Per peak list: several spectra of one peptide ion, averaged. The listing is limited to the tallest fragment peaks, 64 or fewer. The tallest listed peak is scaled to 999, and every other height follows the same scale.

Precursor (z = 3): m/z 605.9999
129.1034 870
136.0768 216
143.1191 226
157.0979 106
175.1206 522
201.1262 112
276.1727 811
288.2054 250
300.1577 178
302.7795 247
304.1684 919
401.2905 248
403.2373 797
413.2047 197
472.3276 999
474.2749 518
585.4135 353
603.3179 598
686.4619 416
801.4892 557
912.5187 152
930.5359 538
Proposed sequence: (cam)-VFVAEPSVEDTIAILR
Confidence in the match: 99%
Molecular formula: C82H134N20O26
Calculated monoisotopic mass: 1814.9778 Da
Share of listed intensity explained: 92%
Backbone bonds with an ion: 13 of 15
Protein match: Chaperone protein ClpB (clpB, P63284)
Organism: Escherichia coli
Fragment annotation:
175.12 → y1 +R
288.21 → y2 +L
401.29 → y3 +I
472.33 → y4 +A
585.41 → y5 +I
686.46 → y6 +T
801.49 → y7 +D
930.54 → y8 +E
157.10 → b1 +(cam)-V
304.17 → b2 +F
403.24 → b3 +V
474.27 → b4 +A
603.32 → b5 +E
912.52 → y8-H2O
129.10 → a1
276.17 → a2
300.16 → VAE internal
413.20 → EPSV internal

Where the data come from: The sample was taken from Escherichia coli. Ions fragmented via HCD.